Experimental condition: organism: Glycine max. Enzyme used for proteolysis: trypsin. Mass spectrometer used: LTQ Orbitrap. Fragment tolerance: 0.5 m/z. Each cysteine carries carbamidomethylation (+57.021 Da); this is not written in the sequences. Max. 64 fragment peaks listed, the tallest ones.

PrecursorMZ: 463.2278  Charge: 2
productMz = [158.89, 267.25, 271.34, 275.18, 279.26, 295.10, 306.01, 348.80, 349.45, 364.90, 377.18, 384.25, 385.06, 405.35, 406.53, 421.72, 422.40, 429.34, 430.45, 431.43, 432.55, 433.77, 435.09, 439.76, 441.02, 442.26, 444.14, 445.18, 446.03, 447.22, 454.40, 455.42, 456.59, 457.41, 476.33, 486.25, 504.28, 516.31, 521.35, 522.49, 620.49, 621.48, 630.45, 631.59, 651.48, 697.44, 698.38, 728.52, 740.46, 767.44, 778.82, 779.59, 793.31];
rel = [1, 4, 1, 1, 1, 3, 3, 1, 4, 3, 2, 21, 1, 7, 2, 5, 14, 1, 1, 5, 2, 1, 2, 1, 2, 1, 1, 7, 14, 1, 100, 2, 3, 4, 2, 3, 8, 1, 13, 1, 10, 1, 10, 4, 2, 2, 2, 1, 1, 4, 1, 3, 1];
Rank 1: GTM[Oxidation]VVM[Oxidation]QK
Confidence: high, 99%
Modifications: oxidation on M3 and oxidation on M6 | Chemical formula: C37H68N10O13S2 | Calculated monoisotopic mass: 924.4409 Da | Intensity explained: 62% | Bond coverage: 6 of 7 | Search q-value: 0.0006 | Neutral mass: 924.441 Da | Order not shown by the fragments: G1-T2
Identified fragments:
m/z 306.01: b3+
m/z 384.25: y6++
m/z 422.40: y3+
m/z 454.40: parent-H2O++
m/z 486.25: b5-H2O+
m/z 504.28: b5+
m/z 521.35: y4+
m/z 522.49: y4+ iso1
m/z 620.49: y5+
m/z 621.48: y5+ iso1
m/z 651.48: b6+
m/z 767.44: y6+
m/z 779.59: b7+